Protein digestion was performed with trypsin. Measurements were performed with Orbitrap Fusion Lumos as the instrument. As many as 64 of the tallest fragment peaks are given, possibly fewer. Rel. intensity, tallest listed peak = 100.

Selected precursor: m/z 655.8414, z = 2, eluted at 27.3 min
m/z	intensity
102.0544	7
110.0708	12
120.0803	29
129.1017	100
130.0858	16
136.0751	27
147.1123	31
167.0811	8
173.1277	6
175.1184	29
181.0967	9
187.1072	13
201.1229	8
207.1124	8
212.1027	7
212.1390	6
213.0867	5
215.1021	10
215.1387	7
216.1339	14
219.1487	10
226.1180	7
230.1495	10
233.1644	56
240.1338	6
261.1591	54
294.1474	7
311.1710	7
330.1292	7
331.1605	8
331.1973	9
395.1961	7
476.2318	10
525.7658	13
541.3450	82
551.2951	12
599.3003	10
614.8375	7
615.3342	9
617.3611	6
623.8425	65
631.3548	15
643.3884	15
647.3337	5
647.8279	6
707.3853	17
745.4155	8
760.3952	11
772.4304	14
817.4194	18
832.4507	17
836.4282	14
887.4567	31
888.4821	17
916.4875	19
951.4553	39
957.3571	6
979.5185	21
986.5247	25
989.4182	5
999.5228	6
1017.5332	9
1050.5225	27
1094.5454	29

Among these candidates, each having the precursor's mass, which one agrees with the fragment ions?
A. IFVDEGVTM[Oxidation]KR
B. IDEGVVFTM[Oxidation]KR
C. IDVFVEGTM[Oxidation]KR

Best fit: A
Totals of matched b and y ions: 10 for A, 4 for B and 5 for C.

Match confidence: near certain
Labelled peaks: precursor-CH4SO++ 623.8425 | a2 233.1644 | b2 261.1591 | y8 951.4553 | y8-CH4SO 887.4567 | F immonium 120.0803 | y1 175.1184 | y9 1050.5225 | y9-CH4SO 986.5247 | y6 707.3853 | y6-CH4SO 643.3884 | y7-CH4SO 772.4304 | y7 836.4282 | y9++ 525.7658 | y4 551.2951 | y8++ 476.2318 | y10++ 599.3003 | E immonium 102.0544 | precursor-NH3++ 647.3337